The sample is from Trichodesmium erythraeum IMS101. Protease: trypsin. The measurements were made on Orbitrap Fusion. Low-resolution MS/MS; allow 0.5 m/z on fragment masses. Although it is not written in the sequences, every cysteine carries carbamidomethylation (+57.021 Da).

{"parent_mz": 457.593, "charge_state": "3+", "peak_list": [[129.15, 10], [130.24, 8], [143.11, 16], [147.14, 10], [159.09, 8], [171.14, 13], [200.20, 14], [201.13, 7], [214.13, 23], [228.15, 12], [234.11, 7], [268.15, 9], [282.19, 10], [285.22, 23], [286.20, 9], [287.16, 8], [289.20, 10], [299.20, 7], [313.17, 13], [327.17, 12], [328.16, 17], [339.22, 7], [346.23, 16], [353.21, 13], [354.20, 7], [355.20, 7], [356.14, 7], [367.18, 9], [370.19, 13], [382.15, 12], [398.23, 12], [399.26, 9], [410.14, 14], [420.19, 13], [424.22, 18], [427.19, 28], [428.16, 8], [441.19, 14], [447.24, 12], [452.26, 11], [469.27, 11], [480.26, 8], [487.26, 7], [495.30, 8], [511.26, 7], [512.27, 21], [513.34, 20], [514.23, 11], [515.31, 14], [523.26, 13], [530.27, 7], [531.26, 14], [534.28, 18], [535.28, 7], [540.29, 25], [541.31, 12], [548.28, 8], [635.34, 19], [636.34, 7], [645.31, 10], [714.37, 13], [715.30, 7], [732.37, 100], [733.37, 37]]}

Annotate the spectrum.
732.37 (y8), 733.37 (y8 isotope), 427.19 (b5), 540.29 (b6), 214.13 (b3), 285.22 (a4), 512.27 (a6), 635.34 (y7), 534.28 (y6), 328.16 (y4-18), 346.23 (y4), 143.11 (b2), 313.17 (b4), 523.26 (b6-17), 447.24 (y5), 289.20 (y3), 147.14 (y1), 367.18 (y8^2), 428.16 (b5 isotope), 530.27 (y11^2), 636.34 (y7 isotope), 535.28 (y6 isotope)

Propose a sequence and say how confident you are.
AAAVNIVPTSTGAAK
Certainty: very high, 99%

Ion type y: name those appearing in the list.
y1, y3, y4, y5, y6, y7, y8 and y11.

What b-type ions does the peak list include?
b2, b3, b4, b5 and b6.

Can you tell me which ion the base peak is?
mz=732.37; ion=y8; description=the last 8 residues (PTSTGAAK), charge 1+